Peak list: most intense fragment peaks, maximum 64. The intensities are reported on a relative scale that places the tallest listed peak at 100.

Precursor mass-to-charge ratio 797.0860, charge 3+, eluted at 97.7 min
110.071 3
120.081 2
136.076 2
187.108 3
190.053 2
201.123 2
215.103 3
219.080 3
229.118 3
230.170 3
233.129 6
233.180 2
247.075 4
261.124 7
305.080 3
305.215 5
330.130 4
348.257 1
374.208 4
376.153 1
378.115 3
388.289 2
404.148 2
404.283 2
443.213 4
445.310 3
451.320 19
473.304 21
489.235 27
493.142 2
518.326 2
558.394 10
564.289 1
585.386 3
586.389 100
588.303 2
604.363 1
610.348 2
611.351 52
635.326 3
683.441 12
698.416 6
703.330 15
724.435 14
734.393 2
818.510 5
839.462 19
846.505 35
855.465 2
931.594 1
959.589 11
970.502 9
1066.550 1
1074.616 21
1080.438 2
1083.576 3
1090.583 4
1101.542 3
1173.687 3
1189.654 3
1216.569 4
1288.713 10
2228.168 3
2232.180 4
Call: [TMTpro]-PALPYLDVDMMDIC[Carbamidomethyl]K[TMTpro]
Certainty: near certain, 99%
Error: -1.1 ppm
Cleavages seen: 13 of 14
Taxon: Rattus norvegicus
What each peak is: 136.076 imm(Y), 187.108 int(DV-CO), 201.123 int(LD-CO), 215.103 int(DV), 219.080 int(DM-CO), 229.118 int(LD), 233.129 int(PY-CO), 247.075 int(DM), 261.124 int(PY), 305.215 tag ion, 330.130 int(DVD), 374.208 int(LPY), 378.115 int(DMM), 443.213 int(LDVD), 445.310 a2, 451.320 y1, 473.304 b2, 489.235 int(PYLD), 493.142 int(DMMD), 558.394 a3, 586.389 b3, 588.303 int(PYLDV), 611.351 y2, 683.441 b4, 703.330 int(PYLDVD), 724.435 y3, 818.510 a5, 839.462 y4, 846.505 b5, 931.594 a6, 959.589 b6, 970.502 y5, 1074.616 b7, 1101.542 y6, 1173.687 b8, 1216.569 y7, 1288.713 b9

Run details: Sample source (organism): Rattus norvegicus. Conditions of this sample: material: hippocampus; time: aged (70 weeks old at start); tmt mix: ethanol gavage and water gavage rats; fraction: 6. The peptides come from proteins digested with trypsin. What were the spectra measured on? Q Exactive HF.